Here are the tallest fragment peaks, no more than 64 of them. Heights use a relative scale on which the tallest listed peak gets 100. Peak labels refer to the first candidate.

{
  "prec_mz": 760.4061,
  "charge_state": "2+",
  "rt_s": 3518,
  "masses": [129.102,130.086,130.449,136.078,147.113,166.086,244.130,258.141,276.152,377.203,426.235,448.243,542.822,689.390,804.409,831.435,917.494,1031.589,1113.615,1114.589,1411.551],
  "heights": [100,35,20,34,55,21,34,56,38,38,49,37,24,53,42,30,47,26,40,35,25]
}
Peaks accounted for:
mz,ion
147.113,y1
276.152,y2
377.203,y3
448.243,y4
689.390,y6
804.409,y7
917.494,y8
244.130,b2
831.435,b7
129.102,y1-H2O
130.086,y1-NH3
258.141,y2-H2O
1113.615,y10-CH4SO
426.235,b4-CH4SO
Match: KDVM(ox)LLDLQATEK
Estimated confidence: firm
Molecular formula: C65H114N16O23S; Monoisotopic mass: 1518.7963 Da; Error: +0.9 ppm; Intensity explained: 78%; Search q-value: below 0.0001; From protein: PTS system, fructose specific IIABC components (SP_0877, A0A0H2UPH7); Location: 9-21; Organism: Streptococcus pneumoniae; Precursor neutral mass: 1518.798 Da; Residues the ladder does not order: K1-D2, V3-L5, L8-Q9

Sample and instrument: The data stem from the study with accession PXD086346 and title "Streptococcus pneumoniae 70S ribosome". The sample material stems from Streptococcus pneumoniae TIGR4. The sample: strain: TIGR4; material: purified 70S ribosome; genotype: wild type; extract: in-gel trypsin digest, three gel slices. Peptides were generated by digestion with trypsin. Which instrument? Q Exactive HF.